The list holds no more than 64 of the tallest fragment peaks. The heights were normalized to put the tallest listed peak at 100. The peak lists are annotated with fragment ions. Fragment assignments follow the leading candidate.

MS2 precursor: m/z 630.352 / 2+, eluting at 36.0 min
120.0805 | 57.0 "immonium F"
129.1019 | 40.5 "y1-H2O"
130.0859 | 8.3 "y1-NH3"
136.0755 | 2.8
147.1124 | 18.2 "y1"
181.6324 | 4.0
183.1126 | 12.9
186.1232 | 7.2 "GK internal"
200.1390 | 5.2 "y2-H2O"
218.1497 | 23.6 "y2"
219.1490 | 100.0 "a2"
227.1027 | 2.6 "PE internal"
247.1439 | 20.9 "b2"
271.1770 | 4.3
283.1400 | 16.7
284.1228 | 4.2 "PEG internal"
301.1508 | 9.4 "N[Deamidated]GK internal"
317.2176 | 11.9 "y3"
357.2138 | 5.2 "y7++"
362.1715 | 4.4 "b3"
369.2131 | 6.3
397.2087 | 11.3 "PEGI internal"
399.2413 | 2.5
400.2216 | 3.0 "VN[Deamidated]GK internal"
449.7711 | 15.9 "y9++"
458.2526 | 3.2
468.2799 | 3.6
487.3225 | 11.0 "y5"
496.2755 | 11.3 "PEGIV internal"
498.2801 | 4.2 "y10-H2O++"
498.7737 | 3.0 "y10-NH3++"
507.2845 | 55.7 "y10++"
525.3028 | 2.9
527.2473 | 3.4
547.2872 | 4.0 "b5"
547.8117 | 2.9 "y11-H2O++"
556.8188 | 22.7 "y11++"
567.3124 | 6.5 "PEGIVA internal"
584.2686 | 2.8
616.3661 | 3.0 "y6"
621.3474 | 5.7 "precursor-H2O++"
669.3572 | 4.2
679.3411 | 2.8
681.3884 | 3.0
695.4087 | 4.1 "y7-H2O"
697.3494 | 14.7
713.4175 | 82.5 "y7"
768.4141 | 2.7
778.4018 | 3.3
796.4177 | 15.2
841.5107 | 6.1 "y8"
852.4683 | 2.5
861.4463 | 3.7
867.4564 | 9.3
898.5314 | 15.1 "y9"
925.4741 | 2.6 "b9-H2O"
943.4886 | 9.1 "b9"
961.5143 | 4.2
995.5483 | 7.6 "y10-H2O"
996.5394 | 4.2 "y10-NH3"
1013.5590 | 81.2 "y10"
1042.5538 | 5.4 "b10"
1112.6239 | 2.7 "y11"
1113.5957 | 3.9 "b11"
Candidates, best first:
1) FVN[Deamidated]GKPEGIVAK, probability 99%
Chemical formula: C58H94N14O17
Calculated monoisotopic mass: 1258.6921 Da
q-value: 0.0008
Neutral mass: 1258.689 Da
Order taken from the database: G8-I9

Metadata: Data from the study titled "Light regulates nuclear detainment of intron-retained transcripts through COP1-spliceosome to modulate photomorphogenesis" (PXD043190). Taxon: Arabidopsis thaliana. Sample details: genotype: DCS3 overexpression (HA tag); treatment: immunoprecipitation bait DCS3 (HA tag). Proteins were digested with trypsin. Instrument: Orbitrap Fusion; fragmentation: HCD.